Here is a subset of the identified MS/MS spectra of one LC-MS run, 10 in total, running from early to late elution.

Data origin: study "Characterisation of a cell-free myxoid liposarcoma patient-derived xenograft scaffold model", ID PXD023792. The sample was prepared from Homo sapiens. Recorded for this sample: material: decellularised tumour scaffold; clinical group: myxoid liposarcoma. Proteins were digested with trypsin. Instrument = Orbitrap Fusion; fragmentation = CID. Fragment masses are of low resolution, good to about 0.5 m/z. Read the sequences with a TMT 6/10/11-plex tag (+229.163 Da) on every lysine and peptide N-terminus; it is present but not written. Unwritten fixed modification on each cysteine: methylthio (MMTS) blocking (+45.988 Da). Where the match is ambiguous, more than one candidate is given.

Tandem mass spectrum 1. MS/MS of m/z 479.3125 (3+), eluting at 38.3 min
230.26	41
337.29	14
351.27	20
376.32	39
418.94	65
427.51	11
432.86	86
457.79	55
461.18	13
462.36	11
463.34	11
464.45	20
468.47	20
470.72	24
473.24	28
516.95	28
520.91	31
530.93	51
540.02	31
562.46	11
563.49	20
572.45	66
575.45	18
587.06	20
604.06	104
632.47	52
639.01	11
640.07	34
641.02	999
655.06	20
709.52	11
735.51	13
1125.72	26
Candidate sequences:
1. GGKYPVK (confidence 90%)
Matched peaks: y1 (376.32); b4++ (432.86); b6++ (530.93); y3 (572.45); y4 (735.51)

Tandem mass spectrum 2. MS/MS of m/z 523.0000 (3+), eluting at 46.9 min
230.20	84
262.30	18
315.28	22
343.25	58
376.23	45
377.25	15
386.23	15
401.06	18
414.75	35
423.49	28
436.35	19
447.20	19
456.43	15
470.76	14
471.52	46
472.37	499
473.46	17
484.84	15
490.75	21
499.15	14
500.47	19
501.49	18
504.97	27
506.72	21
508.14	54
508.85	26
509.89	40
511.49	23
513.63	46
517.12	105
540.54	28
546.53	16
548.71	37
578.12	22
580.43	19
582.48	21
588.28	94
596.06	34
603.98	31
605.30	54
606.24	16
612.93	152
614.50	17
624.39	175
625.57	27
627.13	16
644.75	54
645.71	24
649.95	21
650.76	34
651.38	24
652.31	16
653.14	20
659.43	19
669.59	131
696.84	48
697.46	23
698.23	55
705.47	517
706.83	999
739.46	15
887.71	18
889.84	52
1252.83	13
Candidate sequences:
1. IQKDTFK (confidence 99%)
Matched peaks: a1 (315.28); b1 (343.25); y1 (376.23); y1 iso1 (377.25); b3++ (414.75); b4++ (472.37); parent-H2O+++ (517.12); y5++ (548.71); b6-NH3++ (588.28); y6-H2O++ (603.98); y6++ (612.93); y3 (624.39); y3 iso1 (625.57); y4 (739.46)

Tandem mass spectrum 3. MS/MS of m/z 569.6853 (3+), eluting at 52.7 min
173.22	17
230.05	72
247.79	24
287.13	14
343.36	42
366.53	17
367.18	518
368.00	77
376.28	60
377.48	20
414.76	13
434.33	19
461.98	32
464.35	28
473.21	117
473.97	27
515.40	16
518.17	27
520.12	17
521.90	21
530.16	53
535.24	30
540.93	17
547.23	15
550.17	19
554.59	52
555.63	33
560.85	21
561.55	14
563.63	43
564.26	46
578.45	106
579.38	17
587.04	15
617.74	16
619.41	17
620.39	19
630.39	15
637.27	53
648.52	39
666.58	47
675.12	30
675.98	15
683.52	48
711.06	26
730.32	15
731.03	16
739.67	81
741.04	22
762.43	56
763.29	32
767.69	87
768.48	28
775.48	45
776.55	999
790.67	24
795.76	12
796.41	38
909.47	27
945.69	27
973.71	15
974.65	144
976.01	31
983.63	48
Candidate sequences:
1. GFTLNPDKK (confidence 99%)
Matched peaks: y2++ (367.18); y1 (376.28); y4++ (473.21); b3 (535.24); b4 (648.52); b8++ (666.58); y8++ (711.06); b5 (762.43); b5 iso1 (763.29); y4 (945.69); b7 (974.65)

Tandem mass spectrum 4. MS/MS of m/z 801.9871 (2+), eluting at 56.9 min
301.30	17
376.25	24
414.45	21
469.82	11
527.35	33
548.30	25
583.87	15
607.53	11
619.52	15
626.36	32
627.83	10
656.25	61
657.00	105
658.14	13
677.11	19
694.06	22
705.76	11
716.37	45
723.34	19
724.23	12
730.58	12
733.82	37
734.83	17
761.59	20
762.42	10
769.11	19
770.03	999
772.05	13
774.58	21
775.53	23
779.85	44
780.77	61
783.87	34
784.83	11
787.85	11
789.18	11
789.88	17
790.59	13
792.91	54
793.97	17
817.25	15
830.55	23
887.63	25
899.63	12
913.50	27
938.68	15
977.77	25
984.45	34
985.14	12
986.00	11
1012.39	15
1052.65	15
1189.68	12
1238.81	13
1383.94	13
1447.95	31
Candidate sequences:
1. AILVM[Oxidation]NPATAK (confidence 90%)
Matched peaks: y1 (376.25); b2 (414.45); b3 (527.35); y3 (548.30); b4 (626.36); y5 (716.37); parent-H2O++ (792.91); y6 (830.55); b6 (887.63); b7 (984.45)

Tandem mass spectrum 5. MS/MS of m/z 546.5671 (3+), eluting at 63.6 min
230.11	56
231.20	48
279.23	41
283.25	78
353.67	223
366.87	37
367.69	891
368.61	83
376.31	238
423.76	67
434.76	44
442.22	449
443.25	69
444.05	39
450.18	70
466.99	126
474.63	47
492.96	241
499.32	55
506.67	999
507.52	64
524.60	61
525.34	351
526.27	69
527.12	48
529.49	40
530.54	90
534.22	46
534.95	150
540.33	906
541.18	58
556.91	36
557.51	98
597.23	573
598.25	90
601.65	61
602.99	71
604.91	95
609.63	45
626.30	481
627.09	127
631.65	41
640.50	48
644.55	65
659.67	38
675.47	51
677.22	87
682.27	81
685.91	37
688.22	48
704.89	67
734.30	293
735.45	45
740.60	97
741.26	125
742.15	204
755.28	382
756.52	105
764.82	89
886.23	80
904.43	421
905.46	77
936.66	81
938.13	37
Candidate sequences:
1. ACFHCETCK (confidence 99%)
Matched peaks: b4++ (367.69); y1 (376.31); b5++ (442.22); b2 (450.18); b6++ (506.67); y2 (525.34); y2 iso1 (526.27); b7++ (557.51); b3 (597.23); b3 iso1 (598.25); y3 (626.30); b8++ (631.65); b4 (734.30); b4 iso1 (735.45); y4 (755.28); y5 (904.43); y5 iso1 (905.46)

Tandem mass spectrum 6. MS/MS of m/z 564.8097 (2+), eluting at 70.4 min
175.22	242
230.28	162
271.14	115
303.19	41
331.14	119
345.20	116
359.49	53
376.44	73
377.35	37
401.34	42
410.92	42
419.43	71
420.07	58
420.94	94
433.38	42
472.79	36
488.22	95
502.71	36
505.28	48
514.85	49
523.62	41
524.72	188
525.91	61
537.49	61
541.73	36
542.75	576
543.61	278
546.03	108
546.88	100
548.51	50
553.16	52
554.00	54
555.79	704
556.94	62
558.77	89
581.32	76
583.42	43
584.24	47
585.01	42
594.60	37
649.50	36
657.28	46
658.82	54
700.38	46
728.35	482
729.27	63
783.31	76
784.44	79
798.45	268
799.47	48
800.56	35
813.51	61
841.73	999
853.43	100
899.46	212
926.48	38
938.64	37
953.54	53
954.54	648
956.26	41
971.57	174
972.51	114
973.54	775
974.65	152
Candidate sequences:
1. TCTFILR (confidence 99%)
Matched peaks: y1 (175.22); y2-NH3 (271.14); a1 (303.19); b1 (331.14); y3 (401.34); y4 (548.51); parent-H2O++ (555.79); b3 (581.32); y5 (649.50); a4 (700.38); b4 (728.35); b4 iso1 (729.27); y6 (798.45); y6 iso1 (799.47); b6 (954.54)

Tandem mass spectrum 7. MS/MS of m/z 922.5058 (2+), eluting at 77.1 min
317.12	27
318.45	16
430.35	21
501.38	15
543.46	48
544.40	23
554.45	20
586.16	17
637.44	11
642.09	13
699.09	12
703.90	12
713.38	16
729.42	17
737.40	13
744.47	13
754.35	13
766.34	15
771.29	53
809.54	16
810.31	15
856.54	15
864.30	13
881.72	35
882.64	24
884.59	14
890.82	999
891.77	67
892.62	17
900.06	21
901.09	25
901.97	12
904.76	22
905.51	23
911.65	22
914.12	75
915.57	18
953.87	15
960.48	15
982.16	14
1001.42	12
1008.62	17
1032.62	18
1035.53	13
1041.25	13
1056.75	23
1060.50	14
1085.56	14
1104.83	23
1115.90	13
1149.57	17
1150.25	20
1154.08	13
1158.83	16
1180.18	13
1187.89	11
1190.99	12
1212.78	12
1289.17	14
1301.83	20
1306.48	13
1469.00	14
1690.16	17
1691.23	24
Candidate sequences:
1. SLLWTETFM[Oxidation]NK (confidence 90%)
Matched peaks: b1 (317.12); b2 (430.35); b3 (543.46); b3 iso1 (544.40)

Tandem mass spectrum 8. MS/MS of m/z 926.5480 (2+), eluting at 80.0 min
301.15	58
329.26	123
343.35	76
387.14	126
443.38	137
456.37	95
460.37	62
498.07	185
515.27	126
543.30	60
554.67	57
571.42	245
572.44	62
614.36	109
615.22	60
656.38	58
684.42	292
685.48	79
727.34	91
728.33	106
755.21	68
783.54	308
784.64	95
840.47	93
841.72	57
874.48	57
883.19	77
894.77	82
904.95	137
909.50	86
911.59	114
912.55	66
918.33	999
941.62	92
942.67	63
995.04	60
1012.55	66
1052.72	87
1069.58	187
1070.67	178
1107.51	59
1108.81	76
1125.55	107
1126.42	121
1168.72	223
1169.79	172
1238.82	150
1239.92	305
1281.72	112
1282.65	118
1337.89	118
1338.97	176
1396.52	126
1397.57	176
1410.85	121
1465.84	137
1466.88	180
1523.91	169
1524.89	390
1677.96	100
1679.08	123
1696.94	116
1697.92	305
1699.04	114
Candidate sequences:
1. VNQLVQTLIVQPDR (confidence 99%)
Matched peaks: a1 (301.15); b1 (329.26); y3 (387.14); b2 (443.38); y4 (515.27); a3 (543.30); b3 (571.42); b3 iso1 (572.44); y5 (614.36); a4 (656.38); b4 (684.42); b4 iso1 (685.48); y6 (727.34); b5 (783.54); b5 iso1 (784.64); y7 (840.47); b6 (911.59); b6 iso1 (912.55); y8 (941.62); y8 iso1 (942.67); b7 (1012.55); y9 (1069.58); b8-NH3 (1108.81); y10 (1168.72); y10 iso1 (1169.79); b9 (1238.82); y11 (1281.72); b10 (1337.89); b11 (1465.84); y13 (1523.91); b13 (1677.96); b13 iso1 (1679.08)

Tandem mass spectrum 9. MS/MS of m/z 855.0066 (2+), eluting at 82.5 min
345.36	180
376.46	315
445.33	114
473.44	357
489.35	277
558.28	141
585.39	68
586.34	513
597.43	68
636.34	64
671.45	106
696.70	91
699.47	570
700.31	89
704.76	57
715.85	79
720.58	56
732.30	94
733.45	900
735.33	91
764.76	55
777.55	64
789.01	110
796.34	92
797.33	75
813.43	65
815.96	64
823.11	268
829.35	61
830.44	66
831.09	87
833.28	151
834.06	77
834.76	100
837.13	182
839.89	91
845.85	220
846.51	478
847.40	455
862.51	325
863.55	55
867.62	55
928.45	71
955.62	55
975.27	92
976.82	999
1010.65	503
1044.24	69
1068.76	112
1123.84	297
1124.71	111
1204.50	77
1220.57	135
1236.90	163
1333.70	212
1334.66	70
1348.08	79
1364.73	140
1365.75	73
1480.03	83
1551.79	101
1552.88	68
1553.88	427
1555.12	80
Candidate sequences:
1. DQLLYNPFLK (confidence 99%)
Matched peaks: b1 (345.36); y1 (376.46); a2 (445.33); b2 (473.44); y2 (489.35); a3 (558.28); b3 (586.34); y3 (636.34); a4 (671.45); b4 (699.47); b4 iso1 (700.31); y4 (733.45); y5-NH3 (830.44); parent-H2O++ (845.85); b5 (862.51); b5 iso1 (863.55); b6 (976.82); y6 (1010.65); y7 (1123.84); y7 iso1 (1124.71); b8 (1220.57); y8 (1236.90); b9 (1333.70); b9 iso1 (1334.66); y9 (1364.73); y9 iso1 (1365.75)

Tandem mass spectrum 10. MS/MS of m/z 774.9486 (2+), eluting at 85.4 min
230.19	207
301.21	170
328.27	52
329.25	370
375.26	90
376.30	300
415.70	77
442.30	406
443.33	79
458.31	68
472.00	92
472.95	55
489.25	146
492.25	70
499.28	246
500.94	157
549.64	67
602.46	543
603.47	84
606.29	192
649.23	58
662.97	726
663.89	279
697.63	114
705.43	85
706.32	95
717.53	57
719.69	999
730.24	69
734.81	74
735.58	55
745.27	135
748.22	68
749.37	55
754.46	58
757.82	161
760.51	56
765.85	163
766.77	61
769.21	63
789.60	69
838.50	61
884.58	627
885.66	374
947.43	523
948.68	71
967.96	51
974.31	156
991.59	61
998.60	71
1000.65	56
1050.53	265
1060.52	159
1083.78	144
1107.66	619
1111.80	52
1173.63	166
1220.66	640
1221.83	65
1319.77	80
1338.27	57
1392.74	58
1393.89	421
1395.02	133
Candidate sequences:
1. VLGPCSDILK (confidence 99%)
Matched peaks: a1 (301.21); b1 (329.25); y1 (376.30); b2 (442.30); b2 iso1 (443.33); y2 (489.25); b3 (499.28); y3 (602.46); y3 iso1 (603.47); y4 (717.53); b5 (745.27); parent-H2O++ (765.85); b7 (947.43); y7 (1050.53); b8 (1060.52); y8 (1107.66); b9 (1173.63); y9 (1220.66); y9 iso1 (1221.83)